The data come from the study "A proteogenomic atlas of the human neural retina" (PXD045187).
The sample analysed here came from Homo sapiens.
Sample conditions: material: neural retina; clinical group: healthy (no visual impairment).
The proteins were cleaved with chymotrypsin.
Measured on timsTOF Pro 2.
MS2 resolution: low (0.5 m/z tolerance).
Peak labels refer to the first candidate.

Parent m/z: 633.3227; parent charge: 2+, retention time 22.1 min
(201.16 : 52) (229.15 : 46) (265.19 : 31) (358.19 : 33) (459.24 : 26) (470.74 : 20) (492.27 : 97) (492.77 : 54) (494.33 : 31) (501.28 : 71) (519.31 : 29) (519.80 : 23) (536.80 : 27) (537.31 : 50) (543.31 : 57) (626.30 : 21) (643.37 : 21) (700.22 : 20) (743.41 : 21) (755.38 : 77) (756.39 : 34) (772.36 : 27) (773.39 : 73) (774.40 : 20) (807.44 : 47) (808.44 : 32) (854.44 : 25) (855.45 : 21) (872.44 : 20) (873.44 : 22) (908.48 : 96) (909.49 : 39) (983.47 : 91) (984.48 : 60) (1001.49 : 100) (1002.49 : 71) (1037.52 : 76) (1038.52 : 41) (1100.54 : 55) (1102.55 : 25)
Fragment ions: 1001.49 [b9], 908.48 [y8], 983.47 [b9-H2O], 1037.52 [y9], 1002.49 [b9 isotope], 501.28 [b9++], 984.48 [b9-H2O isotope], 1100.54 [b10], 201.16 [a2], 807.44 [y7], 229.15 [b2], 1038.52 [y9 isotope], 909.49 [y8 isotope], 358.19 [b3], 494.33 [y4], 265.19 [y2], 519.31 [y9++], 772.36 [b7], 459.24 [b4], 626.30 [b6-H2O], 872.44 [a8]
Interpretation: DIETGQQKTVF
Match confidence: 99%
Modifications: none | Formula: C55H88N14O20 | Precursor error: +0.7 ppm | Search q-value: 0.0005 | Protein: Guanine nucleotide-binding protein G(I)/G(S)/G(T) subunit beta-3 (GNB3, P16520) | Residues: 170-180 | Protein's organism: Homo sapiens